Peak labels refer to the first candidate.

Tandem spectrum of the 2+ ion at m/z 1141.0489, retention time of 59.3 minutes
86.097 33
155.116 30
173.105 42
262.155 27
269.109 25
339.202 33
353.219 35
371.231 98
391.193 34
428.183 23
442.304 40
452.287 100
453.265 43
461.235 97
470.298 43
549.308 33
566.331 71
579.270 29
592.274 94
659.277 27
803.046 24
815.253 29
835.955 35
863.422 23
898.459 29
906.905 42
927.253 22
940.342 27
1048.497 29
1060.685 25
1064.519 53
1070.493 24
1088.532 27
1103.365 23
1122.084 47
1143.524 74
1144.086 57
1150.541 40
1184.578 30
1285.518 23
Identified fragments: y4 at 461.235, y5 +M at 592.274, y8 +ASI at 863.422, y11 +SEA at 1150.541, b4 at 371.231, b5 +V at 470.298, b4-H2O at 353.219, b5-H2O at 452.287, b6-H2O at 566.331, a5 at 442.304, immonium L/I at 86.097
Sequence: GVLTVNPDTYASEAASIMAENK
Match confidence: fairly high, 90%
Alternatives: none found
Formula: C97H157N25O36S
Theoretical neutral mass: 2280.0944 Da
Bonds covered: 6 of 21
Source protein: CBS domain containing membrane protein (MEALZ_3531, G4SVV8)
Position in protein: 88-109
Measured neutral mass: 2280.083 Da

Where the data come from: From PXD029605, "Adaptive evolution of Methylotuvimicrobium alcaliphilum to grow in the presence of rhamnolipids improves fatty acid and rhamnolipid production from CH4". This one is from Methylotuvimicrobium alcaliphilum 20Z. Sample conditions: material: cells; medium: Pi medium with methane. Cleaved with trypsin. Analysis was carried out on 6550 iFunnel Q-TOF LC/MS.